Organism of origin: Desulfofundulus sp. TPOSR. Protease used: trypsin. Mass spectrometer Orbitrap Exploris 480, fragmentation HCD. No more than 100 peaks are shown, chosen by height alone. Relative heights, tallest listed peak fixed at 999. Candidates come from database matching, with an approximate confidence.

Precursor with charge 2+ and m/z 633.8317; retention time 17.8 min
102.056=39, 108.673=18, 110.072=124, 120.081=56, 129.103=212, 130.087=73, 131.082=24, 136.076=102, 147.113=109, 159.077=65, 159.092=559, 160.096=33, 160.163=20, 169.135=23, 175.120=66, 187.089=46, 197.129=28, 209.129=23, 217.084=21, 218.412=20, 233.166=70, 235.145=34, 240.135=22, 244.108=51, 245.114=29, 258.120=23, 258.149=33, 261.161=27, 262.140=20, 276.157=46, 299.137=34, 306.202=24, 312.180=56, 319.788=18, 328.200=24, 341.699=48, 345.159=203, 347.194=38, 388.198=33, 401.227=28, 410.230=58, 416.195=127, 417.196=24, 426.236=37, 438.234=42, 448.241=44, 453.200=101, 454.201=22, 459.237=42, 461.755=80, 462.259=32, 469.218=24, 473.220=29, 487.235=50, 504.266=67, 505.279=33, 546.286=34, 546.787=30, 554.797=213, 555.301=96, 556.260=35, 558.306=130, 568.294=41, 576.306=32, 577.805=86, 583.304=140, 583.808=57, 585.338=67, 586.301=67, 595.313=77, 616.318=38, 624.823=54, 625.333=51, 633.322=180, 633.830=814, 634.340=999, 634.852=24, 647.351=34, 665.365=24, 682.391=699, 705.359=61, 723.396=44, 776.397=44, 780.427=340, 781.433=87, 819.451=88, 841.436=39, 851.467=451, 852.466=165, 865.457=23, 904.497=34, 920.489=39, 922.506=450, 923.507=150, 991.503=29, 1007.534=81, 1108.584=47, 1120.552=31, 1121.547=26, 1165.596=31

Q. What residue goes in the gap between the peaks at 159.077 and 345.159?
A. The gap amounts to 186.082; the matching residue is tryptophan (W) at residue mass 186.079.

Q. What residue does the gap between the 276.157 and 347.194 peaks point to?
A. A difference of 71.037 is observed; it matches alanine (A), residue mass 71.037.

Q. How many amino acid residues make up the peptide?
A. It contains 12 residues.

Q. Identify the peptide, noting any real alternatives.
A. TGWAAGKFTAEK (99%)

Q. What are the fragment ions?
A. 147.113 is y1 | 276.157 is y2 | 347.194 is y3 | 448.241 is y4 | 595.313 is y5 | 780.427 is y7 | 851.467 is y8 | 426.236 is y8^2 | 922.506 is y9 | 461.755 is y9^2 | 1108.584 is y10 | 554.797 is y10^2 | 1165.596 is y11 | 583.304 is y11^2 | 159.077 is b2 | 345.159 is b3 | 416.195 is b4 | 487.235 is b5 | 991.503 is b10 | 1120.552 is b11 | 129.103 is y1-H2O | 130.087 is y1-NH3 | 258.149 is y2-H2O | 904.497 is y9-H2O | 546.286 is y10-NH3^2 | 469.218 is b5-H2O | 131.082 is a2 | 388.198 is a4 | 459.237 is a5 | 624.823 is precursor-H2O^2 | 633.830 is precursor^2 | 244.108 is internal GW | 328.200 is internal AAGK | 102.056 is Imm-E | 120.081 is Imm-F | 159.092 is Imm-W | 160.096 is Imm-W isotope | 417.196 is b4 isotope | 462.259 is y9^2 isotope | 546.787 is y10-NH3^2 isotope | 555.301 is y10^2 isotope | 583.808 is y11^2 isotope | 781.433 is y7 isotope | 852.466 is y8 isotope | 923.507 is y9 isotope | 1121.547 is b11 isotope

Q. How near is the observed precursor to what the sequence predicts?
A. The calculated value is m/z 633.8275, and the resulting error is +6.6 ppm.

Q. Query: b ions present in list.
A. b2, b3, b4, b5, b10 and b11.